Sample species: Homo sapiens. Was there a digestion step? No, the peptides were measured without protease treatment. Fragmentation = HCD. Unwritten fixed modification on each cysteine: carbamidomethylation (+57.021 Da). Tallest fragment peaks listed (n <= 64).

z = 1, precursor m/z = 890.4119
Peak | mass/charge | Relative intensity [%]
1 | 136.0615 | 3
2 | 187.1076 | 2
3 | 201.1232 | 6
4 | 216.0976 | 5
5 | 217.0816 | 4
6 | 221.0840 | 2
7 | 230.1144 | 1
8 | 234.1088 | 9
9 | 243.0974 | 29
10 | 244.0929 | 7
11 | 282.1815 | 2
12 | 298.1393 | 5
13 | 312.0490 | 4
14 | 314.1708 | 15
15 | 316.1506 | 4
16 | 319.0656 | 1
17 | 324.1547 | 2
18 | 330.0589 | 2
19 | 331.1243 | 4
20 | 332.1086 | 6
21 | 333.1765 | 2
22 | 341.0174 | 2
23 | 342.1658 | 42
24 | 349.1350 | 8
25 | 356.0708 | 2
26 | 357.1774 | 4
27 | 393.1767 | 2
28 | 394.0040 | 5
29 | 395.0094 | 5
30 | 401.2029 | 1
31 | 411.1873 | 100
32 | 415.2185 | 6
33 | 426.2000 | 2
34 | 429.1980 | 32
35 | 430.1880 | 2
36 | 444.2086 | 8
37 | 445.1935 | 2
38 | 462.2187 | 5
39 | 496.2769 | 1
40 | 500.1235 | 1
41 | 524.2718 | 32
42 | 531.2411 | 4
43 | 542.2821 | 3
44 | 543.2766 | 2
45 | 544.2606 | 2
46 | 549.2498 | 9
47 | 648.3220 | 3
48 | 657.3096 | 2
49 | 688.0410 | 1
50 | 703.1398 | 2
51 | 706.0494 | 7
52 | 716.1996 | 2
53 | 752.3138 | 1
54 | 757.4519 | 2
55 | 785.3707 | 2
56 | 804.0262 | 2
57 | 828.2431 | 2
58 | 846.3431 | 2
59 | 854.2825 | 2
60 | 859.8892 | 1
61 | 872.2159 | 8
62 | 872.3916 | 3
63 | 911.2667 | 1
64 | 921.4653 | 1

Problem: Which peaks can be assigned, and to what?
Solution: 234.1088 is y2 +QS; 349.1350 is y3 +D; 462.2187 is y4 +I; 549.2498 is y5 +S; 648.3220 is y6 +V; 243.0974 is b2 +(+42.01)-AE; 342.1658 is b3 +V; 429.1980 is b4 +S; 542.2821 is b5 +I; 657.3096 is b6 +D; 785.3707 is b7 +Q; 216.0976 is y2-H2O; 331.1243 is y3-H2O; 444.2086 is y4-H2O; 445.1935 is y4-NH3; 531.2411 is y5-H2O; 411.1873 is b4-H2O; 524.2718 is b5-H2O; 314.1708 is a3; 401.2029 is a4; 872.3916 is precursor-H2O; 187.1076 is int(VS); 201.1232 is int(SI); 244.0929 is int(DQ); 298.1393 is int(EVS-H2O); 316.1506 is int(EVS); 357.1774 is int(IDQ); 415.2185 is int(VSID)

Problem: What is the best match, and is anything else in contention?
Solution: (+42.01)-AEVSIDQS (0.99)

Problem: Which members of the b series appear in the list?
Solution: b2, b3, b4, b5, b6 and b7.

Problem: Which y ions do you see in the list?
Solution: y2, y3, y4, y5 and y6.